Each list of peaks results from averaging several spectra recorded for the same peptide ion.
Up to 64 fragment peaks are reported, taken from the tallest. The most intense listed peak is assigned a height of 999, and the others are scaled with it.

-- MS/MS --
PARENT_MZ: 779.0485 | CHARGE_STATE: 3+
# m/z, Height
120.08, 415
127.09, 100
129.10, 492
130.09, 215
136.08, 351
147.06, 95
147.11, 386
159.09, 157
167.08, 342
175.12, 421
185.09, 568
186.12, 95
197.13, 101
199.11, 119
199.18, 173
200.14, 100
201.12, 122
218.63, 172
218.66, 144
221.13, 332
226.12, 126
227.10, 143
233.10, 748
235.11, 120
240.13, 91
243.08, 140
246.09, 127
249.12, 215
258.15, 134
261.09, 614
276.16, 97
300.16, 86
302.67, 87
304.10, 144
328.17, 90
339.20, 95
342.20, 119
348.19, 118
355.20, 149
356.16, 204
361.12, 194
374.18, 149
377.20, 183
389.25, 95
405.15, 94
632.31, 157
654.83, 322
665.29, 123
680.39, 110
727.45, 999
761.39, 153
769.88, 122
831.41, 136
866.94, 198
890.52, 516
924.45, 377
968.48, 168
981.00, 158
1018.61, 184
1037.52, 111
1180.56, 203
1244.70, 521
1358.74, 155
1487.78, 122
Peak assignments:
mz,ion
136.08,Y immonium
175.12,y1
186.12,y3-H2O++
233.10,a2
243.08,b2-H2O
261.09,b2
300.16,LDA internal
339.20,PQL internal
342.20,LLD internal
355.20,PEK internal
356.16,b3-H2O
374.18,b3
389.25,y3
727.45,y6
890.52,y7
1018.61,y8
1244.70,y10
1358.74,y11
1487.78,y12
Best hit: EMLLDAM(co2)ENPEKYPQLTIR [0.99]
Calculated mass: 2334.1236 Da; Matched intensity: 41%; Bond coverage: 10 of 18; From protein: Formate acetyltransferase 1 (pflB, P09373); Protein positions: 714-732; Order not fixed by the main ion series: E1-M2, L4-M7, P10-E11, P14-L16, T17-I18

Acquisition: The origin of the sample is Escherichia coli. Fragmented by HCD.